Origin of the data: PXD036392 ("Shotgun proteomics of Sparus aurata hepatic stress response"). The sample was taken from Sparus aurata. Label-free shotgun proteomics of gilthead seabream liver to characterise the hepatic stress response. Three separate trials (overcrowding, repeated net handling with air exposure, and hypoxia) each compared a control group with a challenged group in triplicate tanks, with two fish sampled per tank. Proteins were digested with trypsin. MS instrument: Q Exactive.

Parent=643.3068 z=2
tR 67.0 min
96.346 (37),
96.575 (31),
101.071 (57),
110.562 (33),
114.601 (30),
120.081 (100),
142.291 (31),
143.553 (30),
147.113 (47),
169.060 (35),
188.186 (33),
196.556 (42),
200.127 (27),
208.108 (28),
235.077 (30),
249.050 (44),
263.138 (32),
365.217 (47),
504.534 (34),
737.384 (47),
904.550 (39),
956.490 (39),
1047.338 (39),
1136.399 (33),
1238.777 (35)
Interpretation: EGQSFDSAVAFK (0.90)
Modified residues: none
Molecular formula: C57H84N14O20
Theoretical neutral mass: 1284.5986 Da
Mass error: +0.3 ppm
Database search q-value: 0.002
Taxon: Sparus aurata
Residues whose order the peaks leave open: E1-F5, D6-V9, A10-F11
Fragment assignments:
- 147.113: y1 +K
- 365.217: y3 +AF
- 737.384: y7
- 169.060: b2-H2O
- 101.071: immonium Q
- 120.081: immonium F